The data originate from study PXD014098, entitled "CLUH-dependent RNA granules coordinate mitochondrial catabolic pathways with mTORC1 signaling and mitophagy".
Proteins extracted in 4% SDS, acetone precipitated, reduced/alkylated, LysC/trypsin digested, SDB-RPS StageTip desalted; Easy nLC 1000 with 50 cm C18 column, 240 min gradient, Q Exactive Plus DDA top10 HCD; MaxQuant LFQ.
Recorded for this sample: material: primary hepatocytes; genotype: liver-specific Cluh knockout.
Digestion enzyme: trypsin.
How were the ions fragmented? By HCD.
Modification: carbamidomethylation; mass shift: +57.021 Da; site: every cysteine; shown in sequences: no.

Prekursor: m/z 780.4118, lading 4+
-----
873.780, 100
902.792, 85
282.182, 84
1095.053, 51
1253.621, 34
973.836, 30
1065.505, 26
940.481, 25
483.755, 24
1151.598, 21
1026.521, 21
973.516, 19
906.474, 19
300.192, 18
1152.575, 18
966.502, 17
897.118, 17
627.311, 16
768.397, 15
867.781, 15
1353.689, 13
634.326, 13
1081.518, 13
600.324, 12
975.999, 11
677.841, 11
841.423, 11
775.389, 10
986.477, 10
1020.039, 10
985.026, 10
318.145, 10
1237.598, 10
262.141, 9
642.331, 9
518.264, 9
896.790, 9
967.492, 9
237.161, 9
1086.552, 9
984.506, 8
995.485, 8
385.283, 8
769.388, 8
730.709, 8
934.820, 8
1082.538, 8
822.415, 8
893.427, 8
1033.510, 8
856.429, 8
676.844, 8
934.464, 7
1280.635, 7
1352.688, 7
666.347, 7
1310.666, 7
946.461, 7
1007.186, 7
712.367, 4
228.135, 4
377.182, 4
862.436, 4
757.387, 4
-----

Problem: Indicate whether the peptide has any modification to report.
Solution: No modification to report.

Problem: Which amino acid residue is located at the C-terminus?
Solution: The residue is lysine (K).

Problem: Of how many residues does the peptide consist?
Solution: 30 amino acid residues.

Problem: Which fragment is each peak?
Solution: int NL = 228.135, y2 = 262.141, b3-18 = 282.182, b3 = 300.192, int PGY = 318.145, y9^2 = 483.755, y12^2 = 627.311, y6 = 666.347, y13^2 = 676.844, y14^2 = 712.367, y15^2 = 769.388, y23^3 = 822.415, y24^3 = 841.423, y17^2 = 862.436, y25^3 = 873.780, y26^3 = 902.792, y27^3 = 940.481, y9 = 966.502, y19-17^2 = 967.492, y28^3 = 973.516, y19^2 = 975.999, y29^3 = 1007.186, y20^2 = 1026.521, y10 = 1081.518, y21-17^2 = 1086.552, y21^2 = 1095.053, y22^2 = 1151.598, y11 = 1152.575, y12 = 1253.621, y13 = 1352.688, y26^2 = 1353.689

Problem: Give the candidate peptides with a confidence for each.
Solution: VTVISPGYIHTNLSVNAVTADGSRYGALDK
Conf.: 0.99

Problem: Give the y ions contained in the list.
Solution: y2, y6, y9, y10, y11, y12, y13, y14, y15, y17, y19, y20, y21, y22, y23, y24, y25, y26, y27, y28 and y29.

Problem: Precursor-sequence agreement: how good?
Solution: +2.8 ppm, based on a calculated m/z of 780.4096.

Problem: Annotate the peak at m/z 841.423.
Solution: For m/z 841.423, the assignment is y24^3: the last 24 residues (GYIHTNLSVNAVTADGSRYGALDK), charge 3+.

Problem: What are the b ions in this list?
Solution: b3.